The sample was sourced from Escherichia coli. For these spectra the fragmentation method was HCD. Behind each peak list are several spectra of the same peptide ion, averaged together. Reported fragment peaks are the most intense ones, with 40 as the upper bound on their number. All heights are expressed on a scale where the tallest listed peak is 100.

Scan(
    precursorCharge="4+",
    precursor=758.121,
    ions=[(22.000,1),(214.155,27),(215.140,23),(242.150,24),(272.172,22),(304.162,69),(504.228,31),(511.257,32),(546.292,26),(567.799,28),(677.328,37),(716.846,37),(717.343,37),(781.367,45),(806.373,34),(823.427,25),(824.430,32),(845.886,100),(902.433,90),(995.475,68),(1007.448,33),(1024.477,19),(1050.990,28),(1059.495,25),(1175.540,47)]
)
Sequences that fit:
#1 QIALTEQGAQWLEENREQVEMIEER | high, 90%
PTMs: none | Formula: C128H205N37O46S | Calculated monoisotopic mass: 3028.4560 Da | Explained intensity: 74% | Cleavages seen: 11 of 24 | From protein: Transcriptional regulator YqjI (yqjI, P64588) | Residues: 124-148 | Residues whose order the peaks leave open: Q1-I2, A3-A9, N15-V19, I22-E23, E24-R25
Assigned peaks: 214.155 = a2, 215.140 = int. LT, 242.150 = b2, 304.162 = y2, 546.292 = y4, 677.328 = y5, 716.846 = y11++, 717.343 = y11++ isotope, 781.367 = y12++, 806.373 = y6, 823.427 = b8-H2O, 845.886 = y13++, 902.433 = y14++, 995.475 = y15++, 1050.990 = y16-NH3++, 1059.495 = y16++